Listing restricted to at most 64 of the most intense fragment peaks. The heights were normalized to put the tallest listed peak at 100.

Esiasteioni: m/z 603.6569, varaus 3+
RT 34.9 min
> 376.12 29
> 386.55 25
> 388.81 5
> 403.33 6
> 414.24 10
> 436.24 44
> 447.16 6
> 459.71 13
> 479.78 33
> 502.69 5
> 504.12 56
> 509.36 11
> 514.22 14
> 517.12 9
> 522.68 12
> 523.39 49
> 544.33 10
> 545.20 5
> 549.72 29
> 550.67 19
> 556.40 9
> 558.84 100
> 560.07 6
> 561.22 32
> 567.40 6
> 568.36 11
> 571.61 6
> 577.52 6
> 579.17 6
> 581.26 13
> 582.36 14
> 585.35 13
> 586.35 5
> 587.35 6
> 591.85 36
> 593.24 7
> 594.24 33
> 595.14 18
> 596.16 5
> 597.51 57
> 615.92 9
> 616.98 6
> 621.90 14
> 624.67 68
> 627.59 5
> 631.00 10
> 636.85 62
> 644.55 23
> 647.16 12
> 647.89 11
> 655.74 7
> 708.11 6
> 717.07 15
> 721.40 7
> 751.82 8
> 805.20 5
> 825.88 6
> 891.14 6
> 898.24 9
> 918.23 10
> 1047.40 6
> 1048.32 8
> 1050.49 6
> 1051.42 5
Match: (+229.16)-VTSQC(+57.02)LDQSGQK(+229.16), probability 0.99
Modified residues: a TMT 6/10/11-plex tag on the N-terminus, carbamidomethylation on C5 and a TMT 6/10/11-plex tag on K12 | Elemental formula: C69[13C]8H131N19[15N]2O26S | Monoisotopic mass: 1807.9504 Da | Bonds covered: 7 of 11 | Protein match: Protein kinase C-binding protein NELL1 (Nell1, Q2VWQ2) | Location: 690-701 | Neutral mass: 1807.949 Da | Order taken from the database: V1-S3, Q4-C5, D7-Q8
Fragment assignments:
y1: 376.12
b6 2+: 459.71
y7 2+: 502.69
y2: 504.12
b3 or b7 2+: 517.12
y3: 561.22
b8 2+: 581.26
precursor-H2O 3+: 597.51
b9-H2O 2+: 615.92
b9 2+: 624.67
y9 2+: 647.16
b5: 805.20
b6: 918.23

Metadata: Organism(s): Mus musculus. Proteolytic enzyme: trypsin. Fragmentation by CID. MS2 resolution: low (0.5 m/z tolerance).